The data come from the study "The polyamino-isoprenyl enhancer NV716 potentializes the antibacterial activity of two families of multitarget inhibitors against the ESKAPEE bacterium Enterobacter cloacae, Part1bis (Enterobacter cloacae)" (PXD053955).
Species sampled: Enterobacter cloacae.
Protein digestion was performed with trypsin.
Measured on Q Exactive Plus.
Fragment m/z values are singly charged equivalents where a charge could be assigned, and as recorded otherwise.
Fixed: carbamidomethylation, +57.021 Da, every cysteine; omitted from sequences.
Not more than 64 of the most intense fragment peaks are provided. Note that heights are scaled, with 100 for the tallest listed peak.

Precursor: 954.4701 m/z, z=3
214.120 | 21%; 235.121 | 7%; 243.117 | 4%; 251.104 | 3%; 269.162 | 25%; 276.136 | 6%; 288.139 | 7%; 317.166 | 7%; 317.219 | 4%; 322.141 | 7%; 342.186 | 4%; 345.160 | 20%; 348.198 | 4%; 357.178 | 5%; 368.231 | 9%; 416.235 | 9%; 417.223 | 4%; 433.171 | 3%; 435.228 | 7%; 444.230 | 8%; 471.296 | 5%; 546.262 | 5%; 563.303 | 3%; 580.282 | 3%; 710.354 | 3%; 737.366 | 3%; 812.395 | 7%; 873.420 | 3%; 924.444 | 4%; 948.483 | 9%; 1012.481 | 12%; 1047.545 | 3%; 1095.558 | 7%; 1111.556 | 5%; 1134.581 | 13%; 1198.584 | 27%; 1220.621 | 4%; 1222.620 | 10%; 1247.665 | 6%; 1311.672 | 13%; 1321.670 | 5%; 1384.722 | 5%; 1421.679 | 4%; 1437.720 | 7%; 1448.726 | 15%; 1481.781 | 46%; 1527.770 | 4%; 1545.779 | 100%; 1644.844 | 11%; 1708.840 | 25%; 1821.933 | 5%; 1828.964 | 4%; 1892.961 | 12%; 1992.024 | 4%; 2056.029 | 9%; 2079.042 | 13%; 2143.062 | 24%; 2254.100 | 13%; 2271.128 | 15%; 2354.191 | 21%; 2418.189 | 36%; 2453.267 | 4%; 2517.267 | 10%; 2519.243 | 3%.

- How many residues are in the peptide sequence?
  Number of residues: 26.

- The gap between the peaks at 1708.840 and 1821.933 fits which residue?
  The observed gap, 113.093, agrees with the residue mass of leucine or isoleucine (L/I), 113.084.

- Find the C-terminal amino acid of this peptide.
  K, that is, lysine.

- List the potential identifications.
  GVGMVFQSYALYPHLSVAENM[Oxidation]SFGLK (98%)

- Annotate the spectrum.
  - 214.12: b3
- 235.12: PH internal
- 251.10: SY internal
- 276.14: FQ internal
- 288.14: VGM internal
- 317.17: a4
- 317.22: y3
- 322.14: SYA internal
- 345.16: b4
- 416.24: a5
- 435.23: SYAL internal
- 444.23: b5
- 812.40: y7
- 948.48: precursor-H2O+++
- 1012.48: y9
- 1047.55: y10-CH4SO
- 1111.56: y10
- 1134.58: y11-CH4SO
- 1198.58: y11
- 1247.67: y12-CH4SO
- 1311.67: y12
- 1384.72: y13-CH4SO
- 1448.73: y13
- 1481.78: y14-CH4SO
- 1527.77: y14-H2O
- 1545.78: y14
- 1644.84: y15-CH4SO
- 1708.84: y15
- 1821.93: y16
- 1828.96: y17-CH4SO
- 1892.96: y17
- 1992.02: y18-CH4SO
- 2056.03: y18
- 2143.06: y19
- 2254.10: y20-NH3
- 2271.13: y20
- 2354.19: y21-CH4SO
- 2418.19: y21
- 2453.27: y22-CH4SO
- 2517.27: y22

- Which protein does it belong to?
  Maltose/maltodextrin import ATP-binding protein MalK (malK, A0ABD0BT51), residues 76 to 101; number of other genes with the same peptide: 2.

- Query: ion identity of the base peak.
  The peak at m/z 1545.779 is the ion y14, which here means the last 14 residues (PHLSVAENMSFGLK), charge 1+.